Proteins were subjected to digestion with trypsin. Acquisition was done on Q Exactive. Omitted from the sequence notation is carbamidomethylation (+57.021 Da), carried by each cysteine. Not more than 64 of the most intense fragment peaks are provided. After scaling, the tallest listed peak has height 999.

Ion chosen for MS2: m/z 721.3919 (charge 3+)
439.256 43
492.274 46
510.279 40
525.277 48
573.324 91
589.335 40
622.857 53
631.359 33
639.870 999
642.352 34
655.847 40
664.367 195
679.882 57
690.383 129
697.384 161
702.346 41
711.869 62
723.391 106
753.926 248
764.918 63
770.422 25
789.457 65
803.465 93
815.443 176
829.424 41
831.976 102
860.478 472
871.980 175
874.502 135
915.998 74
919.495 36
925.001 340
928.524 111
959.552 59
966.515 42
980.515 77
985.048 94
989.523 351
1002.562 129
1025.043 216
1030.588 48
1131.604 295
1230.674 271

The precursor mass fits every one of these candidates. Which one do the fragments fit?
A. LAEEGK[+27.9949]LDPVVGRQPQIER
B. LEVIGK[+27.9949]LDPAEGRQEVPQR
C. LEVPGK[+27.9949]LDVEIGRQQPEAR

The answer is LAEEGK[+27.9949]LDPVVGRQPQIER, option A.

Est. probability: 0.90
Peak annotations: y8(2+) = 492.27, internal RQPQ = 510.28, y11-NH3(2+) = 631.36, y11(2+) = 639.87, y5 = 642.35, y12(2+) = 697.38, y13(2+) = 753.93, y6 = 770.42, y14(2+) = 831.98, y15(2+) = 860.48, y16-H2O(2+) = 916.00, y16(2+) = 925.00, y8-NH3 = 966.52, y17-H2O(2+) = 980.52, y17(2+) = 989.52, y18(2+) = 1025.04